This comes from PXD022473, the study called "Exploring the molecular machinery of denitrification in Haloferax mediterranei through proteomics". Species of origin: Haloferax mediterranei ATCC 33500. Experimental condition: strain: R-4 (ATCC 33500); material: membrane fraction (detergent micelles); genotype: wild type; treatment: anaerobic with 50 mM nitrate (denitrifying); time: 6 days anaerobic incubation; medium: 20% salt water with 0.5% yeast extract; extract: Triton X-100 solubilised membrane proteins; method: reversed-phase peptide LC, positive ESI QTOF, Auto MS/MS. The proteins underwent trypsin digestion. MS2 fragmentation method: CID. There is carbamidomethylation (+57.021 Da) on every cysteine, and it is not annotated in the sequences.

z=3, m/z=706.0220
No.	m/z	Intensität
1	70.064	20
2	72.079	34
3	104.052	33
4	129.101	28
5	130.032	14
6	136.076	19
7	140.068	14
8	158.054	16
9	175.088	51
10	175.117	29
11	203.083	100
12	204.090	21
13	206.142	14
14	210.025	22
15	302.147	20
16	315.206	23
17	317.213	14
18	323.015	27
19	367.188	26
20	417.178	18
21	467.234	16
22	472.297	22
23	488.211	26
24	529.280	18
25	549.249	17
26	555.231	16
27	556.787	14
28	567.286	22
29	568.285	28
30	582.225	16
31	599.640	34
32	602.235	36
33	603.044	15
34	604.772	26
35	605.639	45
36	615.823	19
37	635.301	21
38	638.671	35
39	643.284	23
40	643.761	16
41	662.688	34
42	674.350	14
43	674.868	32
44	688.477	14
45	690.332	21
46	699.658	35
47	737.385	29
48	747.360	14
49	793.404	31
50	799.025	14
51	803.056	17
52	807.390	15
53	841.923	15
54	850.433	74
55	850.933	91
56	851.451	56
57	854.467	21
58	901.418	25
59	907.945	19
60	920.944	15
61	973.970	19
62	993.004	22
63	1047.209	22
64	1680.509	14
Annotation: {"175.117": "y1 +R", "615.823": "y10^2+", "737.385": "y12^2+ +DK", "850.433": "y14^2+ +PE", "907.945": "y15^2+ +D", "993.004": "y17^2+ +AV", "203.083": "b2 +MA", "302.147": "b3 +V", "417.178": "b4 +D", "793.404": "y13-NH3^2+", "841.923": "y14-NH3^2+", "175.088": "a2", "70.064": "imm. P", "72.079": "imm. V", "104.052": "imm. M", "136.076": "imm. Y", "850.933": "y14^2+ 13C"}
Proposed peptide: MAVDPEDKDYLNVRPTPR - 0.90
Modified residues: none
Calculated mass: 2115.0419 Da
Precursor error: +1.1 ppm
Cleavages seen: 7 of 17
Protein: SpoOM family protein (HFX_5285, I3RA56)
Organism: Haloferax mediterranei
Stretches of unproven order: P5-E6, D7-K8, D9-P17